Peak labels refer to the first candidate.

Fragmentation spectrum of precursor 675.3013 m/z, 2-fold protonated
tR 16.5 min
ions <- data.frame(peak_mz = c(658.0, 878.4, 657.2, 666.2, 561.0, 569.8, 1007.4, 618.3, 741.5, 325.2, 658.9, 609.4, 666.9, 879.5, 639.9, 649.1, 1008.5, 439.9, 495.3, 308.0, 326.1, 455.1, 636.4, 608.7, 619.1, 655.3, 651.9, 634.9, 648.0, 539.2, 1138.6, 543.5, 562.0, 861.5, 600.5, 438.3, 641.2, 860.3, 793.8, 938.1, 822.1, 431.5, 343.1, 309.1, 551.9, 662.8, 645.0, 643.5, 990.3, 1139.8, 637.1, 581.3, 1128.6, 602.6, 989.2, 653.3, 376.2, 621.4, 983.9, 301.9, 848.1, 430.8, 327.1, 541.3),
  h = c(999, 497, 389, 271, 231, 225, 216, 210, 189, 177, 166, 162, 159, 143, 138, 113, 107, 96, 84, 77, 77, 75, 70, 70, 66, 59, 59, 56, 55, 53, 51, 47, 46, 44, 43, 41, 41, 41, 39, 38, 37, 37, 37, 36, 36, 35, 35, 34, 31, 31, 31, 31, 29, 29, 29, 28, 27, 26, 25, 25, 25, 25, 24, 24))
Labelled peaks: 325.2 [b3-18], 343.1 [b3], 376.2 [y3], 439.9 [y7^2+], 455.1 [b4-17], 495.3 [y8-18^2+], 539.2 [y4], 561.0 [y9-18^2+], 569.8 [y9^2+], 609.4 [b5 or y10-18^2+], 618.3 [y10^2+], 666.2 [precursor-18^2+], 741.5 [y6], 860.3 [y7-18], 878.4 [y7], 879.5 [y7 isotope], 1007.4 [y8], 1008.5 [y8 isotope], 1138.6 [y9]
Top candidate: NPMEHTTYSNR, high
Modified residues: none
Intensity explained: 45%
Bond coverage: 7 of 10
Source protein: Stress-induced protein sti1, putative (Tb05.26K5.210, Q57ZX0)
Protein positions: 392-402
Neutral mass: 1348.588 Da

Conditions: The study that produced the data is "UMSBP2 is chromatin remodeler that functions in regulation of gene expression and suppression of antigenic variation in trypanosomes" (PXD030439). Taxonomy: Trypanosoma brucei. Sample details: material: cell lysate; treatment: affinity pull-down with TbUMSBP2 bait; extract: high-salt eluate, SDS-PAGE gel band, tryptic digest. The protease used was trypsin. Precursors were fragmented using CID; instrument: LTQ Orbitrap. Fragments were measured at unit resolution, so match them within 0.5 m/z.